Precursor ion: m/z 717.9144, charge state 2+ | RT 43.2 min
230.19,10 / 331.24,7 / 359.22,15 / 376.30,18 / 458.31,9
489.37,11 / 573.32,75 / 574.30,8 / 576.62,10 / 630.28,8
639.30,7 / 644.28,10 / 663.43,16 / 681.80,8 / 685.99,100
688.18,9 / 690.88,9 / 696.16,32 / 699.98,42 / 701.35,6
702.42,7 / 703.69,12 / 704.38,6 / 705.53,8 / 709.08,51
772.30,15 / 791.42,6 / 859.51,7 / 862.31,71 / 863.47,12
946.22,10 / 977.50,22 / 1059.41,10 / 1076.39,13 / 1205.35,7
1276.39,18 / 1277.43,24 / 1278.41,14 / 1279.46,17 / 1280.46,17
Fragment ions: 331.24 a1, 359.22 b1, 376.30 y1, 458.31 b2, 489.37 y2, 573.32 b3, 574.30 b3 iso1, 576.62 y3, 644.28 b4, 663.43 y4, 709.08 p-H2O++, 772.30 b5, 791.42 y5, 859.51 b6, 862.31 y6, 863.47 y6 iso1, 946.22 b7, 977.50 y7, 1059.41 b8, 1076.39 y8
Interpretation: [TMT6plex]-EVDAQSSLK[TMT6plex]
Match confidence: very high, 99%
Chemical formula: C56[13C]8H109N13[15N]2O21 | Calculated monoisotopic mass: 1433.8132 Da | Mass error: +0.8 ppm | Share of listed intensity explained: 52% | Backbone bonds with an ion: 8 of 8 | Protein: Nesprin-1 (SYNE1, Q8NF91) | Species: Homo sapiens | Residues whose order the peaks leave open: none

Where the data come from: Origin (species): Homo sapiens. Sample details: run type: fraction series; material: hiPSC-derived pancreatic endocrine cells and adult pancreatic islets (mixed in TMT pool); extract: basic pH reversed-phase peptide fraction. The digest was prepared with trypsin. Peptides were fragmented with CID and the spectra were recorded on Orbitrap Fusion. Expect fragment mass errors of up to 0.5 m/z.